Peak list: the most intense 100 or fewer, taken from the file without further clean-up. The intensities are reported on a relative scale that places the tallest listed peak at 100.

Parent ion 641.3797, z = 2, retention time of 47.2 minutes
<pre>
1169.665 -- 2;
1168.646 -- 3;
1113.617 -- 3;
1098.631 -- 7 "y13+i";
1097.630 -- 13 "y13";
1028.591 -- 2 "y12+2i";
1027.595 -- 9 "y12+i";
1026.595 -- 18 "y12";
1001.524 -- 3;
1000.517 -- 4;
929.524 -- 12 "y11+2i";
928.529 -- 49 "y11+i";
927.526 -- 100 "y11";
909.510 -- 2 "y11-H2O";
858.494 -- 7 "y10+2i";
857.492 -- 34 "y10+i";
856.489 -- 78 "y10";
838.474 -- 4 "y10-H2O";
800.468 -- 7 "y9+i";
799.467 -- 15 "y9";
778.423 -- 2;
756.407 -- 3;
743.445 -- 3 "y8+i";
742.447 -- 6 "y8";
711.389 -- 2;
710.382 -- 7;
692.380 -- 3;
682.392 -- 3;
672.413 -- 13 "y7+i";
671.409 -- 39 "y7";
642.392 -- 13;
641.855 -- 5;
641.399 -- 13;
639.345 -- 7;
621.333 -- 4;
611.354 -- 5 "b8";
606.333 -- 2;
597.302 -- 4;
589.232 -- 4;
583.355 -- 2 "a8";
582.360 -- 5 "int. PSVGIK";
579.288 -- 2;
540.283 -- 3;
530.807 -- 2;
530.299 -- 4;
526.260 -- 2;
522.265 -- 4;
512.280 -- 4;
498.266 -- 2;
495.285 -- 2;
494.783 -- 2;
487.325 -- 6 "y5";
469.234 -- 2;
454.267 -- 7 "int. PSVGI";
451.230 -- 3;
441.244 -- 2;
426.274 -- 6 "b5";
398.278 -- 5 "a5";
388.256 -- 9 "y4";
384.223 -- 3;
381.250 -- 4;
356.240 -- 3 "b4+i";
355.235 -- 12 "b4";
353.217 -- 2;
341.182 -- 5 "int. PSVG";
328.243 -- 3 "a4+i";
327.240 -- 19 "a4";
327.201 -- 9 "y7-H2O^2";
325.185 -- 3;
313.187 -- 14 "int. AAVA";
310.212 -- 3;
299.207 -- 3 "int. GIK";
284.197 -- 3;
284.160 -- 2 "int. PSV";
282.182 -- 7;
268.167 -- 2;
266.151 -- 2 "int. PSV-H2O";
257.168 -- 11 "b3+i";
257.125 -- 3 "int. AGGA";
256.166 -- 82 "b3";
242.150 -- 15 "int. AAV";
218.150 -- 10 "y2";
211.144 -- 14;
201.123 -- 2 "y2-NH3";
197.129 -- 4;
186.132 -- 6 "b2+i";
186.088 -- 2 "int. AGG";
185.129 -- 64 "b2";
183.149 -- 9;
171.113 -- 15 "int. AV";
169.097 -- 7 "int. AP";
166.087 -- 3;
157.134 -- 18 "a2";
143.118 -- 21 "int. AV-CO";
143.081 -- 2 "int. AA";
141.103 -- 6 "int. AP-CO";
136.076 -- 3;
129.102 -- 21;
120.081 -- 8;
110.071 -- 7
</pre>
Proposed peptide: LAAVAGGAPSVGIKA [very strong, 99%]
Mods: none
Precursor error: -0.3 ppm
Species: Homo sapiens
Precursor neutral mass: 1280.745 Da
Order not shown by the fragments: L1-A2, P9-S10, G12-I13, K14-A15

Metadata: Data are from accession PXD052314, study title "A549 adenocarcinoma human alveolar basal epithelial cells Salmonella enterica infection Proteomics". Species listed for the study: Escherichia coli and Homo sapiens. Conditions of this sample: strain: A549; material: cells. The experiment did not involve protease digestion of the sample. For these measurements the instrument was Orbitrap Exploris 480 and fragmentation was done by HCD.